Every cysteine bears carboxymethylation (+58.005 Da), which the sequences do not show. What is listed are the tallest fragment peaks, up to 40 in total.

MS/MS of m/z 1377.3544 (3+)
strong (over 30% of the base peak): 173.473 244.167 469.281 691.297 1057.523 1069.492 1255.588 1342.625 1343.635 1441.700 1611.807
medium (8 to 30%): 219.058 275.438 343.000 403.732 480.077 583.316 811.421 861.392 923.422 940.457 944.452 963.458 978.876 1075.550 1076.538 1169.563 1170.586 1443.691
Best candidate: ALDEFDLGTILTTDNPDLFINSIGLVSSVEENNNPQPK [high, 90%]
Elemental formula: C181H285N45O65; Matched intensity: 70%; Bonds covered: 13 of 37; Order not shown by the fragments: A1-D6, L7-G8, T9-I10, L11-I23, G24-L25, S28-V29, P35-Q36, P37-K38
Fragment assignments: 244.167 [y2+]; 469.281 [y4+]; 583.316 [y5+]; 811.421 [y7+]; 940.457 [y8+]; 1069.492 [y9+]; 1255.588 [y11+]; 1342.625 [y12+]; 1441.700 [y13+]; 1611.807 [y15+]; 691.297 [b6+]; 861.392 [b8+]; 1075.550 [b10+]; 923.422 [y8-NH3+]; 944.452 [b9-H2O+]; 1057.523 [b10-H2O+]; 1170.586 [b11-H2O+]; 1343.635 [y12+ M+1]

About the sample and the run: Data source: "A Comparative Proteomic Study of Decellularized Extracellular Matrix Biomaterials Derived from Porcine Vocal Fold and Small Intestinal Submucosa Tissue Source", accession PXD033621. The material is from Sus scrofa. Experimental condition: material: vocal fold; treatment: decellularized. Digestion was done with trypsin. Instrument of acquisition: Orbitrap Fusion.